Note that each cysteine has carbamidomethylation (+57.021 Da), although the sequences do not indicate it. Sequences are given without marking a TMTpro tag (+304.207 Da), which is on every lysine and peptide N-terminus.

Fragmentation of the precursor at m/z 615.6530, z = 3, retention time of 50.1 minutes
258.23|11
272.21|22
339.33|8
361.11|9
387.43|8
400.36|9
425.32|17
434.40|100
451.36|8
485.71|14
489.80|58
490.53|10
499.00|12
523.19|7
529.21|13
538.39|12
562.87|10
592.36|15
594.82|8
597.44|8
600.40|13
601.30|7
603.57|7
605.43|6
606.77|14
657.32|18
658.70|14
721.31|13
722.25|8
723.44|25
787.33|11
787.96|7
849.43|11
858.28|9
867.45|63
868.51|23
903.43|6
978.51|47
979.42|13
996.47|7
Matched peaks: y2 = 272.21, y3 = 400.36, y7-18^2 or b4^2 = 425.32, y7^2 = 434.40, b5^2 or y8-18^2 = 489.80, y8^2 = 499.00, y4 = 529.21, b6^2 = 538.39, y9^2 = 562.87, b2 = 592.36, b7^2 = 594.82, y5 = 657.32, b8^2 = 658.70, b3 = 721.31, b3 13C = 722.25, b9^2 = 723.44, b10^2 = 787.33, b4 = 849.43, y7 = 867.45, y7 13C = 868.51, b5 = 978.51, b5 13C = 979.42, y8 = 996.47
Rank 1: TWEQEPLQEQPR (0.99)
Chemical formula: C75[13C]7H126N20[15N]2O26
Calculated mass: 1843.9389 Da
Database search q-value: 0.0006
From protein: Lipolysis-stimulated lipoprotein receptor (Lsr, Q99KG5)
Location: 413-424
Order not shown by the fragments: T1-W2, P11-R12

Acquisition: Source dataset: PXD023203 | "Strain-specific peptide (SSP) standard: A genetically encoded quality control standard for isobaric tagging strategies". Species sampled: Mus musculus. The sample: material: liver; mixed channels: liver from 8 mouse strains (129S1/SvImJ, A/J, C57BL/6J, CAST/EiJ, NOD/ShiLtJ, NZO/HlLtJ, PWK/PhJ, WSB/EiJ). The proteins were cleaved with trypsin. Precursors were fragmented using CID; instrument: Orbitrap Eclipse. Fragment m/z values are accurate only to about 0.5.